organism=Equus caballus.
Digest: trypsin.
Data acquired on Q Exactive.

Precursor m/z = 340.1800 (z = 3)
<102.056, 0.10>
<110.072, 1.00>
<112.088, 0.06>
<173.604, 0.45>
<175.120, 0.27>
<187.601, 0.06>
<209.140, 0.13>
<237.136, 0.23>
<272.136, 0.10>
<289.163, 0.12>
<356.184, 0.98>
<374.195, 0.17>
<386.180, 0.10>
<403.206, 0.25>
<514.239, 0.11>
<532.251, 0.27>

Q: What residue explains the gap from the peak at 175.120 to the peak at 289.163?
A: Difference 114.043, in line with asparagine (N) (residue mass 114.043).

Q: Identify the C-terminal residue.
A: R (arginine).

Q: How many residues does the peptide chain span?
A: It contains 8 residues.

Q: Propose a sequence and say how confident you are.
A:
#1 HVHLENNR (prob. 0.99)

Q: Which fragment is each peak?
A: 102.06 -> Imm-E; 110.07 -> Imm-H; 112.09 -> Imm-R-NH3; 175.12 -> y1; 187.60 -> b3++; 209.14 -> a2; 237.14 -> b2; 272.14 -> y2-NH3; 289.16 -> y2; 356.18 -> b3-H2O; 374.20 -> b3; 386.18 -> y3-NH3; 403.21 -> y3; 514.24 -> y4-H2O; 532.25 -> y4

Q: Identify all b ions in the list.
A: b2 and b3.

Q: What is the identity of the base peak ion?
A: m/z 110.072 corresponds to Imm-H, i.e. the immonium ion of histidine.

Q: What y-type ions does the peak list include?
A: y1, y2, y3 and y4.

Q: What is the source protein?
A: Chondroadherin (CHAD, A0A9L0TS53), residues 272 to 279.